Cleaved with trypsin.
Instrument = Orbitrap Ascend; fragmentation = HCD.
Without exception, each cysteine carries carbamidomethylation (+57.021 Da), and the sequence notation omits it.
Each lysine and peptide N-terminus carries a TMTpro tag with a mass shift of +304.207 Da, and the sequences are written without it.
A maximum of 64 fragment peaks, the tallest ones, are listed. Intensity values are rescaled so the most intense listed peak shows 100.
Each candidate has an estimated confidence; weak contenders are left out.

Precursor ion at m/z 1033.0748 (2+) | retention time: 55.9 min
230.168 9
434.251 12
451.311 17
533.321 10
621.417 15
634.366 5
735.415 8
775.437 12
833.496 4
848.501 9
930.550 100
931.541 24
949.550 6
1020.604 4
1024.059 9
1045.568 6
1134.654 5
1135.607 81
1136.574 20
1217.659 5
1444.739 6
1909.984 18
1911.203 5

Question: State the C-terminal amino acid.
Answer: K (lysine).

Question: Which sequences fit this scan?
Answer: EVTTLTADPPDGIK (0.99)

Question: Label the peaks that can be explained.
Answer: [(930.550, "y6"), (1135.607, "b8"), (931.541, "b6-H2O"), (451.311, "y1"), (621.417, "y3"), (434.251, "b1"), (533.321, "b2"), (848.501, "b5"), (735.415, "b4"), (1444.739, "b11"), (949.550, "b6"), (1045.568, "y7"), (634.366, "b3"), (1217.659, "y9"), (833.496, "y5")]

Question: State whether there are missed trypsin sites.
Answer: No site was missed.